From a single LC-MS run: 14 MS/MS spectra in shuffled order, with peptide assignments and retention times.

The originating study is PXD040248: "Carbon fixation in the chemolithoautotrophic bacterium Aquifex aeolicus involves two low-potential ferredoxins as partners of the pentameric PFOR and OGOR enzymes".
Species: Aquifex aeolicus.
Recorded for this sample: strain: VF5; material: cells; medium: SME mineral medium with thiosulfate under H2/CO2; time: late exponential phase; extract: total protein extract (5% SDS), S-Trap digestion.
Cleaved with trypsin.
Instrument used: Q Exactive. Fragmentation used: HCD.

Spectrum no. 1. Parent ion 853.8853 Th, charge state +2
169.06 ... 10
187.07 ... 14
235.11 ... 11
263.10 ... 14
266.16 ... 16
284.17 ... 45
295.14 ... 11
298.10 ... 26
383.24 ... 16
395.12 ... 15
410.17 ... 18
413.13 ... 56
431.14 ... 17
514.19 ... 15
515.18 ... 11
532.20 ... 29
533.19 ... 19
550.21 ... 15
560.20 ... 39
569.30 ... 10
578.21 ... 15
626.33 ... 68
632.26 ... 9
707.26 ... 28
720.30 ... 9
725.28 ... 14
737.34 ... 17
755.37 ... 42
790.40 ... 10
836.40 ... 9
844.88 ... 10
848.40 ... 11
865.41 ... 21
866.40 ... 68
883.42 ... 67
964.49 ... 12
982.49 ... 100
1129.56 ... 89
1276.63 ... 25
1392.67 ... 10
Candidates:
1. EGEDFFVQEGGEVHK, probability 99%
Fragment matches:
169.06 ... 10 b2-18
187.07 ... 14 b2
235.11 ... 11 DF-28 internal
263.10 ... 14 DF internal
266.16 ... 16 y2-18
284.17 ... 45 y2
295.14 ... 11 FF internal
298.10 ... 26 b3-18
383.24 ... 16 y3
395.12 ... 15 none
410.17 ... 18 DFF internal
413.13 ... 56 b4-18
431.14 ... 17 b4
514.19 ... 15 none
515.18 ... 11 none
532.20 ... 29 none
533.19 ... 19 none
550.21 ... 15 a5
560.20 ... 39 b5-18
569.30 ... 10 y5
578.21 ... 15 b5
626.33 ... 68 y6
632.26 ... 9 none
707.26 ... 28 b6-18
720.30 ... 9 none
725.28 ... 14 b6
737.34 ... 17 none
755.37 ... 42 y7
790.40 ... 10 none
836.40 ... 9 none
844.88 ... 10 p-18^2
848.40 ... 11 none
865.41 ... 21 y8-18
866.40 ... 68 y8-17
883.42 ... 67 y8
964.49 ... 12 y9-18
982.49 ... 100 y9
1129.56 ... 89 y10
1276.63 ... 25 y11
1392.67 ... 10 none
RT (min): 80.8

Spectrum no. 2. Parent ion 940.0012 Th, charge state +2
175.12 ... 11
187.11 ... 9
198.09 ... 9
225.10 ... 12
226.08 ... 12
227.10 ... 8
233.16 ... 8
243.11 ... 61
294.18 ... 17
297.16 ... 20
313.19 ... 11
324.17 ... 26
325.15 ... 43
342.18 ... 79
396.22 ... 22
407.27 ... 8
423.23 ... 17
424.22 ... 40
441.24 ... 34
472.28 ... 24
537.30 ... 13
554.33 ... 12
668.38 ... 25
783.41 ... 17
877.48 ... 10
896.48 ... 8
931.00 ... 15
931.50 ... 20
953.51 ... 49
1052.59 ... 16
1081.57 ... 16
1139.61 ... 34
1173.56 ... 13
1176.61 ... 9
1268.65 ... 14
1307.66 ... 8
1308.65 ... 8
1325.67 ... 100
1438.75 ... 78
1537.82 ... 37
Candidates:
1. QNVVLGESVGLDNFLFK, probability 99%
Fragment matches:
175.12 ... 11 none
187.11 ... 9 SV internal
198.09 ... 9 none
225.10 ... 12 b2-18
226.08 ... 12 b2-17
227.10 ... 8 none
233.16 ... 8 none
243.11 ... 61 b2
294.18 ... 17 y2
297.16 ... 20 none
313.19 ... 11 NVV internal
324.17 ... 26 b3-18
325.15 ... 43 b3-17
342.18 ... 79 b3
396.22 ... 22 none
407.27 ... 8 y3
423.23 ... 17 b4-18
424.22 ... 40 b4-17
441.24 ... 34 b4
472.28 ... 24 none
537.30 ... 13 b5-17
554.33 ... 12 b5
668.38 ... 25 y5
783.41 ... 17 y6
877.48 ... 10 none
896.48 ... 8 y7
931.00 ... 15 p-18^2
931.50 ... 20 p-18^2 isotope
953.51 ... 49 y8
1052.59 ... 16 y9
1081.57 ... 16 none
1139.61 ... 34 y10
1173.56 ... 13 none
1176.61 ... 9 none
1268.65 ... 14 y11
1307.66 ... 8 b13-18
1308.65 ... 8 b13-17
1325.67 ... 100 b13
1438.75 ... 78 y13
1537.82 ... 37 y14
RT (min): 139.2

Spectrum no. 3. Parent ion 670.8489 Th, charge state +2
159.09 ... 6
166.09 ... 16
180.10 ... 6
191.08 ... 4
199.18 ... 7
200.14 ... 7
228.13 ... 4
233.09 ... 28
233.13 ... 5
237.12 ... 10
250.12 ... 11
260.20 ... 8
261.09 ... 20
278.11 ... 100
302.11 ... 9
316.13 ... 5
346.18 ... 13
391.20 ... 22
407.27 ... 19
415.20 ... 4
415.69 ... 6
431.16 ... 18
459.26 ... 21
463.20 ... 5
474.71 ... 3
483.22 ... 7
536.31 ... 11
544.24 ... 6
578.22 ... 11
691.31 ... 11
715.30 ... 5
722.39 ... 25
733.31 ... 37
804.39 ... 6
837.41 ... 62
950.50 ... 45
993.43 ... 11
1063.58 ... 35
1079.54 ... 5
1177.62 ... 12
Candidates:
1. YNLIDWEFLK, probability 99%
Fragment matches:
159.09 ... 6 immonium W
166.09 ... 16 none
180.10 ... 6 none
191.08 ... 4 none
199.18 ... 7 none
200.14 ... 7 NL-28 internal
228.13 ... 4 NL internal
233.09 ... 28 none
233.13 ... 5 none
237.12 ... 10 none
250.12 ... 11 a2
260.20 ... 8 y2
261.09 ... 20 b2-17
278.11 ... 100 b2
302.11 ... 9 DW internal
316.13 ... 5 WE internal
346.18 ... 13 none
391.20 ... 22 b3
407.27 ... 19 y3
415.20 ... 4 IDW internal
415.69 ... 6 none
431.16 ... 18 DWE internal
459.26 ... 21 none
463.20 ... 5 WEF internal
474.71 ... 3 none
483.22 ... 7 none
536.31 ... 11 y4
544.24 ... 6 IDWE internal
578.22 ... 11 DWEF internal
691.31 ... 11 none
715.30 ... 5 none
722.39 ... 25 y5
733.31 ... 37 none
804.39 ... 6 none
837.41 ... 62 y6
950.50 ... 45 y7
993.43 ... 11 none
1063.58 ... 35 y8
1079.54 ... 5 none
1177.62 ... 12 y9
RT (min): 138.3

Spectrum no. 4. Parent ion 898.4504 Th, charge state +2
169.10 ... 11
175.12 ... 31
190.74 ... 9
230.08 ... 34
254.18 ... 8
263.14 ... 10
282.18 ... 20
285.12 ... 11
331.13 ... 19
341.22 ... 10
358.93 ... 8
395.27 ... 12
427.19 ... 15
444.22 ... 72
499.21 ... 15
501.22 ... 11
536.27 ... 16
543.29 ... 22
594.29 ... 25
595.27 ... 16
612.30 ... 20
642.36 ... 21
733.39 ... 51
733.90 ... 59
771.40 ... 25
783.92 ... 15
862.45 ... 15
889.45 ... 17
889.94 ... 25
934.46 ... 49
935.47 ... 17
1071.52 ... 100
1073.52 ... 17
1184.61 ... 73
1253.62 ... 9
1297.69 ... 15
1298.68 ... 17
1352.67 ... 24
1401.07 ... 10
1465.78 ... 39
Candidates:
1. DNTPAIIHYEVVPGDR, probability 99%
Fragment matches:
169.10 ... 11 PA internal
175.12 ... 31 y1
190.74 ... 9 none
230.08 ... 34 b2
254.18 ... 8 none
263.14 ... 10 none
282.18 ... 20 PAI internal
285.12 ... 11 none
331.13 ... 19 b3
341.22 ... 10 none
358.93 ... 8 none
395.27 ... 12 PAII internal
427.19 ... 15 y4-17
444.22 ... 72 y4
499.21 ... 15 b5
501.22 ... 11 none
536.27 ... 16 y9^2
543.29 ... 22 y5
594.29 ... 25 b6-18
595.27 ... 16 b6-17
612.30 ... 20 b6
642.36 ... 21 y6
733.39 ... 51 y13^2
733.90 ... 59 y13^2 isotope
771.40 ... 25 y7
783.92 ... 15 y14^2
862.45 ... 15 b8
889.45 ... 17 p-18^2
889.94 ... 25 p-17^2
934.46 ... 49 y8
935.47 ... 17 none
1071.52 ... 100 y9
1073.52 ... 17 none
1184.61 ... 73 y10
1253.62 ... 9 b11
1297.69 ... 15 y11
1298.68 ... 17 y11 isotope
1352.67 ... 24 b12
1401.07 ... 10 none
1465.78 ... 39 y13
RT (min): 101.7

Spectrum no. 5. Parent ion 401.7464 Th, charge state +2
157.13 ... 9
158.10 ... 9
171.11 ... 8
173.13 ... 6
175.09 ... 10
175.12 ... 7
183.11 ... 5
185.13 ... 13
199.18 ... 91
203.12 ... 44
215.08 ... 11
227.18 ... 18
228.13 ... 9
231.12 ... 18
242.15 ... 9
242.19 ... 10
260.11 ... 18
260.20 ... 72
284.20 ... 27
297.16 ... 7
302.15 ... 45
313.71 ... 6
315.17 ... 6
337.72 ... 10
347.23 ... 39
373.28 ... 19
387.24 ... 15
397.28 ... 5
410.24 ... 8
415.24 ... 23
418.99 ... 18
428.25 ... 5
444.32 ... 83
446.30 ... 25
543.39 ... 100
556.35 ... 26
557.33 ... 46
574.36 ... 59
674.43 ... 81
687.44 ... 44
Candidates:
1. GAMVAILK, probability 99%
Fragment matches:
157.13 ... 9 none
158.10 ... 9 none
171.11 ... 8 none
173.13 ... 6 none
175.09 ... 10 none
175.12 ... 7 none
183.11 ... 5 none
185.13 ... 13 none
199.18 ... 91 none
203.12 ... 44 none
215.08 ... 11 none
227.18 ... 18 none
228.13 ... 9 none
231.12 ... 18 none
242.15 ... 9 none
242.19 ... 10 y2-18
260.11 ... 18 b3
260.20 ... 72 y2
284.20 ... 27 VAI internal
297.16 ... 7 none
302.15 ... 45 AMV internal
313.71 ... 6 none
315.17 ... 6 none
337.72 ... 10 y6^2
347.23 ... 39 none
373.28 ... 19 y3
387.24 ... 15 none
397.28 ... 5 VAIL internal
410.24 ... 8 none
415.24 ... 23 MVAI internal
418.99 ... 18 none
428.25 ... 5 none
444.32 ... 83 y4
446.30 ... 25 none
543.39 ... 100 y5
556.35 ... 26 none
557.33 ... 46 none
574.36 ... 59 none
674.43 ... 81 y6
687.44 ... 44 none
Looks chimeric with: LLQVSLK, 2+, precursor 400.77. Ions: b2 = 227.18, y3 = 347.23, y4 = 446.30, y5 = 574.36, y6 = 687.44
RT (min): 69.4

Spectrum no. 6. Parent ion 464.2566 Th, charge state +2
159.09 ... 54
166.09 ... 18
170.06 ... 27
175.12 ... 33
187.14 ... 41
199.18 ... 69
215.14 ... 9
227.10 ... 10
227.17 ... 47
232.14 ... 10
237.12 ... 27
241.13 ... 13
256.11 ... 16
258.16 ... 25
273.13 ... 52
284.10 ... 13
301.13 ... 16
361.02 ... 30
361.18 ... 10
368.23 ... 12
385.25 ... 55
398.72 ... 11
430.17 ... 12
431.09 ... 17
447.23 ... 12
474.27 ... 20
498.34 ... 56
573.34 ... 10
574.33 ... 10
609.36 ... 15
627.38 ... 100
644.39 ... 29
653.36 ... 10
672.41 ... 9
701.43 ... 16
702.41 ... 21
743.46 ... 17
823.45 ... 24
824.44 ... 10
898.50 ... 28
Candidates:
1. NWEIPLR, probability 99%
Fragment matches:
159.09 ... 54 immonium W
166.09 ... 18 none
170.06 ... 27 none
175.12 ... 33 y1
187.14 ... 41 none
199.18 ... 69 none
215.14 ... 9 none
227.10 ... 10 none
227.17 ... 47 none
232.14 ... 10 none
237.12 ... 27 none
241.13 ... 13 none
256.11 ... 16 none
258.16 ... 25 none
273.13 ... 52 a2
284.10 ... 13 b2-17
301.13 ... 16 b2
361.02 ... 30 none
361.18 ... 10 none
368.23 ... 12 y3-17
385.25 ... 55 y3
398.72 ... 11 y6-17^2
430.17 ... 12 b3
431.09 ... 17 none
447.23 ... 12 none
474.27 ... 20 none
498.34 ... 56 y4
573.34 ... 10 none
574.33 ... 10 none
609.36 ... 15 y5-18
627.38 ... 100 y5
644.39 ... 29 none
653.36 ... 10 none
672.41 ... 9 none
701.43 ... 16 none
702.41 ... 21 none
743.46 ... 17 none
823.45 ... 24 none
824.44 ... 10 none
898.50 ... 28 none
RT (min): 98.7

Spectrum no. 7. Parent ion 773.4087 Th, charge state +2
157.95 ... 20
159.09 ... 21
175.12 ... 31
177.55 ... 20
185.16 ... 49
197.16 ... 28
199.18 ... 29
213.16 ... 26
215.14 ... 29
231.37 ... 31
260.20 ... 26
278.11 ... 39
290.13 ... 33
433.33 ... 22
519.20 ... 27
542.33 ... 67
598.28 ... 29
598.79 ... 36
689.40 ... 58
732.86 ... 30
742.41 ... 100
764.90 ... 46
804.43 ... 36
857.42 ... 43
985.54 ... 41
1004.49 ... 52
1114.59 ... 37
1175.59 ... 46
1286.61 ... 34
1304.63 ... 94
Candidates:
1. KIEEELDFPGQIK, probability 99%
Fragment matches:
157.95 ... 20 none
159.09 ... 21 none
175.12 ... 31 none
177.55 ... 20 none
185.16 ... 49 none
197.16 ... 28 none
199.18 ... 29 none
213.16 ... 26 none
215.14 ... 29 none
231.37 ... 31 none
260.20 ... 26 y2
278.11 ... 39 none
290.13 ... 33 none
433.33 ... 22 none
519.20 ... 27 none
542.33 ... 67 y5
598.28 ... 29 none
598.79 ... 36 none
689.40 ... 58 y6
732.86 ... 30 none
742.41 ... 100 b6
764.90 ... 46 p-17^2
804.43 ... 36 y7
857.42 ... 43 b7
985.54 ... 41 none
1004.49 ... 52 b8
1114.59 ... 37 none
1175.59 ... 46 y10
1286.61 ... 34 b11
1304.63 ... 94 y11
RT (min): 95.0

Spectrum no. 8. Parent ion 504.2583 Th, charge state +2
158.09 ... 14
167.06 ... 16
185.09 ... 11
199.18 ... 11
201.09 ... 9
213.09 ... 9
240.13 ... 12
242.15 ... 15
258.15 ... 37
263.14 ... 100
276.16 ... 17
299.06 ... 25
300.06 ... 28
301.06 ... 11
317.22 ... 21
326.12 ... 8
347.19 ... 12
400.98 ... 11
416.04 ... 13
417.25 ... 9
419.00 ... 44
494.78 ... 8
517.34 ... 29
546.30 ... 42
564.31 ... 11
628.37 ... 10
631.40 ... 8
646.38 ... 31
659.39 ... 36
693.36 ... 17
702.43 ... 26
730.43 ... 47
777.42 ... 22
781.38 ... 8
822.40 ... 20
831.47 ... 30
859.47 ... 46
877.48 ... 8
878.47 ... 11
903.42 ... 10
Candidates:
1. ETMESIGLK, probability 99%
Fragment matches:
158.09 ... 14 none
167.06 ... 16 none
185.09 ... 11 none
199.18 ... 11 none
201.09 ... 9 none
213.09 ... 9 b2-18
240.13 ... 12 none
242.15 ... 15 none
258.15 ... 37 none
263.14 ... 100 none
276.16 ... 17 none
299.06 ... 25 none
300.06 ... 28 none
301.06 ... 11 none
317.22 ... 21 y3
326.12 ... 8 none
347.19 ... 12 none
400.98 ... 11 none
416.04 ... 13 none
417.25 ... 9 none
419.00 ... 44 none
494.78 ... 8 none
517.34 ... 29 y5
546.30 ... 42 none
564.31 ... 11 none
628.37 ... 10 y6-18
631.40 ... 8 none
646.38 ... 31 y6
659.39 ... 36 none
693.36 ... 17 none
702.43 ... 26 none
730.43 ... 47 none
777.42 ... 22 y7
781.38 ... 8 none
822.40 ... 20 none
831.47 ... 30 none
859.47 ... 46 none
877.48 ... 8 none
878.47 ... 11 y8
903.42 ... 10 none
Looks chimeric with: RLFELAEK, 2+, precursor 503.29. Ions: y2 = 276.16, y3 = 347.19, b4 = 546.30, b5 = 659.39, b6 = 730.43, b7 = 859.47
RT (min): 62.8

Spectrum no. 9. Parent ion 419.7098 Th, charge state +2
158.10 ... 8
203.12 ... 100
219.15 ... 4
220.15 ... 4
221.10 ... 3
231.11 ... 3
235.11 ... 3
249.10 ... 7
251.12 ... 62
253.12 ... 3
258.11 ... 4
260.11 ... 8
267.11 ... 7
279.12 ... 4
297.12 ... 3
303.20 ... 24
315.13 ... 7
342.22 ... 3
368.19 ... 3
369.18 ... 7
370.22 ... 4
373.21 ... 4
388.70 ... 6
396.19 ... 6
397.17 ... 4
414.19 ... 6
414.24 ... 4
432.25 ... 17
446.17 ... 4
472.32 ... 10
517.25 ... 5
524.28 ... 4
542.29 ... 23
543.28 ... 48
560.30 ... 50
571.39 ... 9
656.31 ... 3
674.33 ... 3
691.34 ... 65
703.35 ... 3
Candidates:
1. FMQEGVK, probability 99%
Fragment matches:
158.10 ... 8 none
203.12 ... 100 none
219.15 ... 4 none
220.15 ... 4 none
221.10 ... 3 none
231.11 ... 3 none
235.11 ... 3 none
249.10 ... 7 none
251.12 ... 62 a2
253.12 ... 3 none
258.11 ... 4 QE internal
260.11 ... 8 MQ internal
267.11 ... 7 none
279.12 ... 4 b2
297.12 ... 3 QEG-18 internal
303.20 ... 24 y3
315.13 ... 7 QEG internal
342.22 ... 3 none
368.19 ... 3 none
369.18 ... 7 none
370.22 ... 4 none
373.21 ... 4 none
388.70 ... 6 none
396.19 ... 6 none
397.17 ... 4 none
414.19 ... 6 none
414.24 ... 4 y4-18
432.25 ... 17 y4
446.17 ... 4 MQEG internal
472.32 ... 10 none
517.25 ... 5 none
524.28 ... 4 none
542.29 ... 23 y5-18
543.28 ... 48 y5-17
560.30 ... 50 y5
571.39 ... 9 none
656.31 ... 3 none
674.33 ... 3 none
691.34 ... 65 y6
703.35 ... 3 none
RT (min): 27.8

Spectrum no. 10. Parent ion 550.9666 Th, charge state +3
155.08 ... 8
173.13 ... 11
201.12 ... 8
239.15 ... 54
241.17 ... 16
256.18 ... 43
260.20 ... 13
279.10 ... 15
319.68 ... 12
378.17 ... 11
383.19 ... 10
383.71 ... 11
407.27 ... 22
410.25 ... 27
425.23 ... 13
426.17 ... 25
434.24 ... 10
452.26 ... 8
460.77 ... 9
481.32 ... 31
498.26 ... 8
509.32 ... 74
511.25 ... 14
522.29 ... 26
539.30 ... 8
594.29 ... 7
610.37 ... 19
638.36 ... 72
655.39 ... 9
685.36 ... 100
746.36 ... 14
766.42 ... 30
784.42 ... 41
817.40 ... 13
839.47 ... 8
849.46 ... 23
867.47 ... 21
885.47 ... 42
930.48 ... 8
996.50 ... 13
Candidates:
1. VRPGVEQTVYDFIK, probability 99%
Fragment matches:
155.08 ... 8 PG internal
173.13 ... 11 TV-28 internal
201.12 ... 8 TV internal
239.15 ... 54 b2-17
241.17 ... 16 none
256.18 ... 43 b2
260.20 ... 13 y2
279.10 ... 15 YD internal
319.68 ... 12 b6^2
378.17 ... 11 VYD internal
383.19 ... 10 PGVE internal
383.71 ... 11 b7^2
407.27 ... 22 y3
410.25 ... 27 b4
425.23 ... 13 b8-18^2
426.17 ... 25 YDF internal
434.24 ... 10 b8^2
452.26 ... 8 none
460.77 ... 9 none
481.32 ... 31 a5
498.26 ... 8 y8-18^2
509.32 ... 74 b5
511.25 ... 14 PGVEQ internal
522.29 ... 26 y4
539.30 ... 8 none
594.29 ... 7 none
610.37 ... 19 a6
638.36 ... 72 b6
655.39 ... 9 none
685.36 ... 100 y5
746.36 ... 14 none
766.42 ... 30 b7
784.42 ... 41 y6
817.40 ... 13 none
839.47 ... 8 a8
849.46 ... 23 b8-18
867.47 ... 21 b8
885.47 ... 42 y7
930.48 ... 8 none
996.50 ... 13 y8-17
RT (min): 119.9

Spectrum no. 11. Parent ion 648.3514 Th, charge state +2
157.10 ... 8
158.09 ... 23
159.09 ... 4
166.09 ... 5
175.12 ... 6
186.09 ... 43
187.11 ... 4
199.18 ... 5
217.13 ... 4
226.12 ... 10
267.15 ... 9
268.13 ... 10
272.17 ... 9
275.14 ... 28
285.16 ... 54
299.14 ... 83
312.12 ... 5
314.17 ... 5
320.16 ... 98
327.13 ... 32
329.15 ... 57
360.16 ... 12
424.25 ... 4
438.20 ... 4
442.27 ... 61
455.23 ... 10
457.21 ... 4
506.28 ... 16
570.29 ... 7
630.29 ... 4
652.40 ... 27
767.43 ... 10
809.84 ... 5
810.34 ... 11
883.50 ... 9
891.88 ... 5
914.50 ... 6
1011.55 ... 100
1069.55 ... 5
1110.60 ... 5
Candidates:
1. NAVPFDPLPPTK, probability 99%
Fragment matches:
157.10 ... 8 none
158.09 ... 23 a2
159.09 ... 4 none
166.09 ... 5 none
175.12 ... 6 none
186.09 ... 43 b2
187.11 ... 4 none
199.18 ... 5 none
217.13 ... 4 none
226.12 ... 10 none
267.15 ... 9 b3-18
268.13 ... 10 b3-17
272.17 ... 9 none
275.14 ... 28 none
285.16 ... 54 b3
299.14 ... 83 none
312.12 ... 5 none
314.17 ... 5 none
320.16 ... 98 none
327.13 ... 32 none
329.15 ... 57 none
360.16 ... 12 PFD internal
424.25 ... 4 y4-18
438.20 ... 4 none
442.27 ... 61 y4
455.23 ... 10 none
457.21 ... 4 PFDP internal
506.28 ... 16 y9^2
570.29 ... 7 PFDPL internal
630.29 ... 4 none
652.40 ... 27 y6
767.43 ... 10 y7
809.84 ... 5 none
810.34 ... 11 none
883.50 ... 9 none
891.88 ... 5 none
914.50 ... 6 y8
1011.55 ... 100 y9
1069.55 ... 5 none
1110.60 ... 5 none
RT (min): 101.8

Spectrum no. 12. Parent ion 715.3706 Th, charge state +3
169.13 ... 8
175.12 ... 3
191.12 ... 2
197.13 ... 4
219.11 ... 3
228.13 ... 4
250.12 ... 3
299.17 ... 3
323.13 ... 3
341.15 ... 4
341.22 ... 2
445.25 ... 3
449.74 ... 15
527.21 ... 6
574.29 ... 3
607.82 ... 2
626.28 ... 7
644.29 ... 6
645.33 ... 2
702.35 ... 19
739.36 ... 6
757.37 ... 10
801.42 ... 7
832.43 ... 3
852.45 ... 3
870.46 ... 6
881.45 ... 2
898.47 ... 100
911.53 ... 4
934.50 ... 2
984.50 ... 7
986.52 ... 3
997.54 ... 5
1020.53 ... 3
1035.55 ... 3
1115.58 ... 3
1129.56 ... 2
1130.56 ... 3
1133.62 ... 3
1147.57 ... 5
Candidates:
1. ETQADVLINYVPVGAEQAAR, probability 99%
Fragment matches:
169.13 ... 8 VP-28 internal
175.12 ... 3 y1
191.12 ... 2 none
197.13 ... 4 VP internal
219.11 ... 3 none
228.13 ... 4 IN internal
250.12 ... 3 none
299.17 ... 3 none
323.13 ... 3 none
341.15 ... 4 b3-18
341.22 ... 2 LIN internal
445.25 ... 3 y4
449.74 ... 15 y9^2
527.21 ... 6 b5-18
574.29 ... 3 y5
607.82 ... 2 none
626.28 ... 7 b6-18
644.29 ... 6 b6
645.33 ... 2 y6
702.35 ... 19 y7
739.36 ... 6 b7-18
757.37 ... 10 b7
801.42 ... 7 y8
832.43 ... 3 none
852.45 ... 3 b8-18
870.46 ... 6 b8
881.45 ... 2 y9-17
898.47 ... 100 y9
911.53 ... 4 none
934.50 ... 2 none
984.50 ... 7 b9
986.52 ... 3 none
997.54 ... 5 y10
1020.53 ... 3 none
1035.55 ... 3 none
1115.58 ... 3 none
1129.56 ... 2 b10-18
1130.56 ... 3 b10-18 isotope
1133.62 ... 3 none
1147.57 ... 5 b10
RT (min): 129.7

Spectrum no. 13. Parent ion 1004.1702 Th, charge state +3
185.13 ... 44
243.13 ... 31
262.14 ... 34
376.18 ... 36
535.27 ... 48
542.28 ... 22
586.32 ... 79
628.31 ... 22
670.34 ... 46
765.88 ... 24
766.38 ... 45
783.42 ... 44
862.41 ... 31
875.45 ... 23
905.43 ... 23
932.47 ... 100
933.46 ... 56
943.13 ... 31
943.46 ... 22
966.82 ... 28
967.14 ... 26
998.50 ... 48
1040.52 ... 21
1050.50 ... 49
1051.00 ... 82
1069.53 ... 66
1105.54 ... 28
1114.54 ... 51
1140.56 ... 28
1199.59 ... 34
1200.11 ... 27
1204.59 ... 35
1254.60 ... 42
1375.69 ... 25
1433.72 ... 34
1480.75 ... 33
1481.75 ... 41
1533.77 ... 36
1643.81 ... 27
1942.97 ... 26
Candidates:
1. LALEDAGIKPEEVDYINAHGTSTPLNDK, probability 99%
Fragment matches:
185.13 ... 44 b2
243.13 ... 31 LE internal
262.14 ... 34 y2
376.18 ... 36 y3
535.27 ... 48 y10^2
542.28 ... 22 b5
586.32 ... 79 y5
628.31 ... 22 none
670.34 ... 46 b7
765.88 ... 24 y14^2
766.38 ... 45 y14^2 isotope
783.42 ... 44 b8
862.41 ... 31 none
875.45 ... 23 y8
905.43 ... 23 none
932.47 ... 100 y9
933.46 ... 56 none
943.13 ... 31 none
943.46 ... 22 none
966.82 ... 28 none
967.14 ... 26 none
998.50 ... 48 p-17^3
1040.52 ... 21 none
1050.50 ... 49 y19^2
1051.00 ... 82 y19^2 isotope
1069.53 ... 66 y10
1105.54 ... 28 y20-18^2
1114.54 ... 51 y20^2
1140.56 ... 28 y11
1199.59 ... 34 y22^2
1200.11 ... 27 none
1204.59 ... 35 none
1254.60 ... 42 y12
1375.69 ... 25 none
1433.72 ... 34 none
1480.75 ... 33 b14
1481.75 ... 41 b14 isotope
1533.77 ... 36 none
1643.81 ... 27 b15
1942.97 ... 26 none
RT (min): 121.0

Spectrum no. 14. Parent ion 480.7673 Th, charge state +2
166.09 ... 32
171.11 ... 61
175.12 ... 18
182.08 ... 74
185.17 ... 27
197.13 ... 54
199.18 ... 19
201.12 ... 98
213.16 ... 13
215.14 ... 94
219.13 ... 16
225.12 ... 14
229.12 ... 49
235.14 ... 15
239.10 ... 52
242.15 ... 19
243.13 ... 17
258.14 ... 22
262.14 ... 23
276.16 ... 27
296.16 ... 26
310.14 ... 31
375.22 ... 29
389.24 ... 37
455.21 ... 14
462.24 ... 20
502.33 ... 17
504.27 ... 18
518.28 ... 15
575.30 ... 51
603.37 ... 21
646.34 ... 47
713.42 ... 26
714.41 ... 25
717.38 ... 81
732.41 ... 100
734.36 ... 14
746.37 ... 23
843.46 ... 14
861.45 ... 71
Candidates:
1. VEETIIEK, probability 99%
Fragment matches:
166.09 ... 32 none
171.11 ... 61 none
175.12 ... 18 none
182.08 ... 74 none
185.17 ... 27 none
197.13 ... 54 none
199.18 ... 19 none
201.12 ... 98 a2
213.16 ... 13 none
215.14 ... 94 none
219.13 ... 16 none
225.12 ... 14 none
229.12 ... 49 b2
235.14 ... 15 none
239.10 ... 52 none
242.15 ... 19 none
243.13 ... 17 none
258.14 ... 22 y2-18
262.14 ... 23 none
276.16 ... 27 y2
296.16 ... 26 none
310.14 ... 31 none
375.22 ... 29 none
389.24 ... 37 y3
455.21 ... 14 none
462.24 ... 20 none
502.33 ... 17 y4
504.27 ... 18 none
518.28 ... 15 none
575.30 ... 51 none
603.37 ... 21 y5
646.34 ... 47 none
713.42 ... 26 none
714.41 ... 25 y6-18
717.38 ... 81 none
732.41 ... 100 y6
734.36 ... 14 none
746.37 ... 23 none
843.46 ... 14 none
861.45 ... 71 y7
RT (min): 42.7